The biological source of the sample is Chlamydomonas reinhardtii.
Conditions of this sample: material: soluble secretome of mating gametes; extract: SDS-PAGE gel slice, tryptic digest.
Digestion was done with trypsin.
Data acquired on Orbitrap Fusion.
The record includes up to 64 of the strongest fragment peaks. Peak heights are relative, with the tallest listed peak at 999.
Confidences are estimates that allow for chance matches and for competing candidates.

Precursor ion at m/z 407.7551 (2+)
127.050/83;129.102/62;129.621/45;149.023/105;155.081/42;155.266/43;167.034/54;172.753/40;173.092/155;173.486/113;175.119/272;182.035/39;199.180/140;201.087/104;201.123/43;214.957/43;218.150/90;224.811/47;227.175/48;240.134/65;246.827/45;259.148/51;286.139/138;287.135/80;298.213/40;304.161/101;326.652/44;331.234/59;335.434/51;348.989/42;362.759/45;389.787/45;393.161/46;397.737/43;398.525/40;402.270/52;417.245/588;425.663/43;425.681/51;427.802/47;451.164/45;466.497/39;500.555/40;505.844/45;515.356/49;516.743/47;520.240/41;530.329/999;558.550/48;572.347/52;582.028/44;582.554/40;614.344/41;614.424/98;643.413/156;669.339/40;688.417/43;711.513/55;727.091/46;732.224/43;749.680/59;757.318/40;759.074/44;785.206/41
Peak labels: 218.150 (y2+); 331.234 (y3+); 402.270 (y4+); 515.356 (y5+); 614.424 (y6+); 201.087 (b2+); 129.102 (y1-H2O+); 201.123 (y2-NH3+); 173.092 (a2+)
Peptide call: AEVLALAK, probable, 90%
Molecular formula: C37H67N9O11 | Precursor error: -0.4 ppm | Share of listed intensity explained: 13% | From protein: Putative rRNA methyltransferase (CHLRE_12g529500v5, A0A2K3D4Q6) | Position in protein: 714-721 | Protein's organism: Chlamydomonas reinhardtii | Order not fixed by the main ion series: A1-E2, A7-K8